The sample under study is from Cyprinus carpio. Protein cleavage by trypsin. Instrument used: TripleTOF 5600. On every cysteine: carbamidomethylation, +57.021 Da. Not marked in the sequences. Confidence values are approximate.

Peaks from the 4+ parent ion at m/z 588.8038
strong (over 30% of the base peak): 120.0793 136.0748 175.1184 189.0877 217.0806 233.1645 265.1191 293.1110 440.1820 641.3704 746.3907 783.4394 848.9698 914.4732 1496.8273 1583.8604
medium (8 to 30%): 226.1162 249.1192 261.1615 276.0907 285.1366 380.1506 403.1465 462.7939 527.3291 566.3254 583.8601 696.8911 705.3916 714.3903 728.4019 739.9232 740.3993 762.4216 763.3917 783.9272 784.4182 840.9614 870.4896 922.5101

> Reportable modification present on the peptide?
Negative.

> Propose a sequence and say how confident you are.
SEYEFLSSQDLEQLRPVRR [almost certain, 99%]

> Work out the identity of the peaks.
m/z 175.1184: y1 +R
m/z 462.7939: y7(2+)
m/z 583.8601: y9(2+) +LE
m/z 641.3704: y10(2+) +D
m/z 705.3916: y11(2+) +Q
m/z 1496.8273: y12 +S
m/z 1583.8604: y13 +S
m/z 848.9698: y14(2+) +L
m/z 566.3254: y14(3+)
m/z 922.5101: y15(2+) +F
m/z 217.0806: b2 +SE
m/z 380.1506: b3 +Y
m/z 696.8911: y11-NH3(2+)
m/z 739.9232: y12-H2O(2+)
m/z 740.3993: y12-NH3(2+)
m/z 783.4394: y13-H2O(2+)
m/z 783.9272: y13-NH3(2+)
m/z 189.0877: a2
m/z 233.1645: internal-FL-CO
m/z 261.1615: internal-FL
m/z 265.1191: internal-EY-CO
m/z 293.1110: internal-EY
m/z 440.1820: internal-YEF
m/z 120.0793: imm. F
m/z 136.0748: imm. Y

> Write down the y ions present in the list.
y1, y7, y9, y10, y11, y12, y13, y14 and y15.

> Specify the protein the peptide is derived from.
Zgc:85932 (A0A8C1MNI7), residues 403 to 421; it is shared, with other genes numbering 3.

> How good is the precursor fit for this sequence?
Calculated m/z 588.8040 implies an error of -0.4 ppm.